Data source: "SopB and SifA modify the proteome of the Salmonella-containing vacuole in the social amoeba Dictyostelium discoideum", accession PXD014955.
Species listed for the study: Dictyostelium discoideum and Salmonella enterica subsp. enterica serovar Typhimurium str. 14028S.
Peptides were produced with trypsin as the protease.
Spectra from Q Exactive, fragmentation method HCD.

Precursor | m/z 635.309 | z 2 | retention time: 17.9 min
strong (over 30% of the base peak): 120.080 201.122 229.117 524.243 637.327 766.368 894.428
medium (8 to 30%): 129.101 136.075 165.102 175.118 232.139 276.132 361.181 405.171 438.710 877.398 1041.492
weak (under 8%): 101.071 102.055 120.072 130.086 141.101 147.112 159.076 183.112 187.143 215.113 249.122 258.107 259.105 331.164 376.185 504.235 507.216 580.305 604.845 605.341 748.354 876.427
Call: DIFQEIYE[Carbamidomethyl]R
Conf.: 45%
Measured neutral mass: 1268.603 Da
Marked peaks: 175.118 is y1, 361.181 is y2, 524.243 is y3, 637.327 is y4, 766.368 is y5, 894.428 is y6, 1041.492 is y7, 229.117 is b2, 376.185 is b3, 507.216 is y3-17, 748.354 is y5-18, 877.398 is y6-17, 438.710 is y6-18(2+), 201.122 is a2, 258.107 is internal QE, 276.132 is internal FQ, 101.071 is imm Q, 102.055 is imm E, 120.080 is imm F, 136.075 is imm Y